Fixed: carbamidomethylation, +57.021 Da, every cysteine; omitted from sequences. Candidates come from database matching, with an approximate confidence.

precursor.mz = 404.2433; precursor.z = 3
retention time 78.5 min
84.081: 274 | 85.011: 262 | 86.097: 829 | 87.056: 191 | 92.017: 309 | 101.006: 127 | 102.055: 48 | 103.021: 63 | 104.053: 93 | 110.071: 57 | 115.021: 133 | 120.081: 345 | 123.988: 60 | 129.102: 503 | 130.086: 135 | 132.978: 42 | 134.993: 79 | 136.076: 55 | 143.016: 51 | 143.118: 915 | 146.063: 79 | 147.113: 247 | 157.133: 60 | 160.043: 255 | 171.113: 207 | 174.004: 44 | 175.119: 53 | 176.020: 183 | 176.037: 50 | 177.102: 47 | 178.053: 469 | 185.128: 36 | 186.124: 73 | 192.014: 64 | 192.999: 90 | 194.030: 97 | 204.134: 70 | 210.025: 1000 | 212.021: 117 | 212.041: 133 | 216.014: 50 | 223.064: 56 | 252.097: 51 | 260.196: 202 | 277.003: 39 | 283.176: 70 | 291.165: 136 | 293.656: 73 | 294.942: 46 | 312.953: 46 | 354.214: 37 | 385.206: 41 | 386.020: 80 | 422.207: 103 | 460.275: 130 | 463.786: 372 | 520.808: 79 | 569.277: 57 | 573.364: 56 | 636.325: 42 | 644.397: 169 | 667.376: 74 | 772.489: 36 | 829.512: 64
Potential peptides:
- GLNPGKAIAEIK	99%
Chemical formula: C54H95N15O16 | Calculated mass: 1209.7081 Da | Bonds covered: 9 of 11 | Observed mass: 1209.708 Da | Order not fixed by the main ion series: G1-L2, A9-E10
Fragment matches: 84.081: imm K-NH3, 86.097: imm L/I, 87.056: imm N, 102.055: imm E, 129.102: y_1-H2O, 130.086: y_1-NH3, 143.118: a_2, 147.113: y_1, 171.113: b_2, 260.196: y_2, 283.176: internal PGK, 354.214: internal PGKA, 385.206: internal AIAE, 422.207: b_5-NH3, 460.275: y_4, 463.786: y_9++, 520.808: y_10++, 573.364: y_5, 644.397: y_6, 772.489: y_7, 829.512: y_8

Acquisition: Organisms in this study: Homo sapiens and Mus musculus. The peptides come from proteins digested with trypsin. Instrument = Q Exactive.